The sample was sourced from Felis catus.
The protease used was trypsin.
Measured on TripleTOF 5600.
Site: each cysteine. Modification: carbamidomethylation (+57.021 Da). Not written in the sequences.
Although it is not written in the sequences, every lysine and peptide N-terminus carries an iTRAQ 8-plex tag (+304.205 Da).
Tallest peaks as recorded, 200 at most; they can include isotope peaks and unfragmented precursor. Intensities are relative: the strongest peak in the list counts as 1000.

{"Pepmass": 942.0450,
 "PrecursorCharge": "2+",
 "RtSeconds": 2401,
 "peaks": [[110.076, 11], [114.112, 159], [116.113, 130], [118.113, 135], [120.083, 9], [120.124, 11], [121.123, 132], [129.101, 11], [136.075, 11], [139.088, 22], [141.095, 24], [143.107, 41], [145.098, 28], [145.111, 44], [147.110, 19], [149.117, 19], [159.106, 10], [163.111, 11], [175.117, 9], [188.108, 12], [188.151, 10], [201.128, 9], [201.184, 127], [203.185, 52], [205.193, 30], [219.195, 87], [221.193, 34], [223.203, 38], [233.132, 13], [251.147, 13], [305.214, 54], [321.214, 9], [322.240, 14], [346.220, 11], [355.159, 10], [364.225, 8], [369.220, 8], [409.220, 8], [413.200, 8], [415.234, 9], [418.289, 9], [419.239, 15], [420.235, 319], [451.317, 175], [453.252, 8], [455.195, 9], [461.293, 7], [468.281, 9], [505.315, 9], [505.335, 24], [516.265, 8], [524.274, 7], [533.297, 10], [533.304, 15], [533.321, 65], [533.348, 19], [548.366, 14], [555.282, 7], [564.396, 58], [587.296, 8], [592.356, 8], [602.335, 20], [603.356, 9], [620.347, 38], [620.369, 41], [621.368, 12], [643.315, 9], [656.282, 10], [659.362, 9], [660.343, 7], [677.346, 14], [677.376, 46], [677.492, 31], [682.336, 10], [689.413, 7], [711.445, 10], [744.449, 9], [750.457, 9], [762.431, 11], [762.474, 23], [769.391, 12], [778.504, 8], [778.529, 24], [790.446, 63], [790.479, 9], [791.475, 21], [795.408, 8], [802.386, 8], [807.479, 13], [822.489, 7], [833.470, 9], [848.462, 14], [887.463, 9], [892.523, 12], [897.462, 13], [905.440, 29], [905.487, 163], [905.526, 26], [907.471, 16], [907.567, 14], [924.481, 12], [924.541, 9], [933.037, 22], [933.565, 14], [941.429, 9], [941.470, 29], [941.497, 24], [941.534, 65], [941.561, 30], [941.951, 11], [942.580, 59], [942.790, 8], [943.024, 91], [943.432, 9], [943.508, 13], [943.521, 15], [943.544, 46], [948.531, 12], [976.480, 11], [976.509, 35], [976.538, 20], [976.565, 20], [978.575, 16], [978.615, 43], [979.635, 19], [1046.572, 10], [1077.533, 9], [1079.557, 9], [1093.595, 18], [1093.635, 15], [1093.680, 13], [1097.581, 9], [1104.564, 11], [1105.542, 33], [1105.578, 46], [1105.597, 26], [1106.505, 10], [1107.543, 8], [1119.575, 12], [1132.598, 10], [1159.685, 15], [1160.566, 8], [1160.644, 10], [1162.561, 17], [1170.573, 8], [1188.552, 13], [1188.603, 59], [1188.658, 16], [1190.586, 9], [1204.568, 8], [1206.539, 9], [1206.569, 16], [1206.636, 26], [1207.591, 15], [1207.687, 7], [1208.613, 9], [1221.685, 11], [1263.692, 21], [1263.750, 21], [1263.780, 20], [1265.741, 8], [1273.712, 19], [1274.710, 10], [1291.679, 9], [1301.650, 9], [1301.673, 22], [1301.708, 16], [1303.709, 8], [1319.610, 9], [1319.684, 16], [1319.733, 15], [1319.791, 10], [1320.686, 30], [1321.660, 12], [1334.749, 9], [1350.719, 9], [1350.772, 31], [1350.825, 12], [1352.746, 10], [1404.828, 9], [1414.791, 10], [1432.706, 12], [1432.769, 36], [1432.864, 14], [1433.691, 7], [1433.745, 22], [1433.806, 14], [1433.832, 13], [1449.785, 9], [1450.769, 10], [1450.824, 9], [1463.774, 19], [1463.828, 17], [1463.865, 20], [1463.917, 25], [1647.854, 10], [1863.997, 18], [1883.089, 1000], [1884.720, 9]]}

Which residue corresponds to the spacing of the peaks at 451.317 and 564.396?
Here the gap is 113.079, a match for leucine or isoleucine (L/I) with its residue mass of 113.084.

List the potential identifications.
DLSGLDAETLLK
Conf.: 99%

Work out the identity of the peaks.
  114.11 reporter
  116.11 reporter
  118.11 reporter
  121.12 reporter
  305.21 intact tag
  420.24 b1
  451.32 y1
  505.34 a2
  533.32 b2
  564.40 y2
  592.36 a3
  602.34 b3-H2O
  620.35 b3
  659.36 b4-H2O
  677.38 b4
  677.49 y3
  778.53 y4
  790.45 b5
  887.46 b6-H2O
  905.49 b6
  907.57 y5
  933.04 prec-H2O++
  948.53 a7
  976.54 b7
  978.62 y6
  1093.64 y7
  1105.58 b8
  1188.60 b9-H2O
  1206.64 b9
  1263.75 y9
  1301.67 b10-H2O
  1319.68 b10
  1350.77 y10
  1414.79 b11-H2O
  1432.77 b11
  1463.87 y11
  1883.09 prec